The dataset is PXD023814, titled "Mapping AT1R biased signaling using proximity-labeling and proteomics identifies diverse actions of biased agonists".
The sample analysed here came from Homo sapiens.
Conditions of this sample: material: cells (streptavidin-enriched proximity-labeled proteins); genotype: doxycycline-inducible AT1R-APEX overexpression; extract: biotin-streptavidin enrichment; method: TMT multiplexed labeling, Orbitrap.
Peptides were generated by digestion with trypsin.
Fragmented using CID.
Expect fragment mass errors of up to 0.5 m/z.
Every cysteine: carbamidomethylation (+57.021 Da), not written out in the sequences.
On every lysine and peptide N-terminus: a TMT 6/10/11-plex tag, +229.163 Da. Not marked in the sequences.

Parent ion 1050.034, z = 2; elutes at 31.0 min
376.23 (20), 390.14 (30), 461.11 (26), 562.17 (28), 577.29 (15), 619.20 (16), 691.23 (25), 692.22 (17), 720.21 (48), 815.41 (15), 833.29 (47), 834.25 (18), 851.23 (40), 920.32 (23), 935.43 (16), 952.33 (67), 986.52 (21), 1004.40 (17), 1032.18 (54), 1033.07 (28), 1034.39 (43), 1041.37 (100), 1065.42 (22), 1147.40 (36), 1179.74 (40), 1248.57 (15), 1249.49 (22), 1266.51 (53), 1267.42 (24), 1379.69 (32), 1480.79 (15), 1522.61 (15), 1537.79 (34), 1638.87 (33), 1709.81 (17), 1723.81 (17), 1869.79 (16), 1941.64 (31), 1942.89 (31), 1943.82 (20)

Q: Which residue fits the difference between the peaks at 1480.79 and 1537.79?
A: The separation is 57.00, consistent with glycine (G) at residue mass 57.02.

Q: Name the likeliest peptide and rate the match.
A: CATGTLSNLTCNNSK (99%)

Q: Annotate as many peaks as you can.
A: 376.23 is y1, 390.14 is b1, 461.11 is b2, 562.17 is b3, 577.29 is y3, 619.20 is b4, 691.23 is y4, 720.21 is b5, 815.41 is b6-H2O, 833.29 is b6, 851.23 is y5, 920.32 is b7, 952.33 is y6, 1034.39 is b8, 1041.37 is parent-H2O(2+), 1065.42 is y7, 1147.40 is b9, 1248.57 is b10, 1249.49 is y9-NH3, 1266.51 is y9, 1267.42 is y9+i, 1379.69 is y10, 1480.79 is y11, 1522.61 is b12, 1537.79 is y12, 1638.87 is y13, 1709.81 is y14, 1723.81 is b14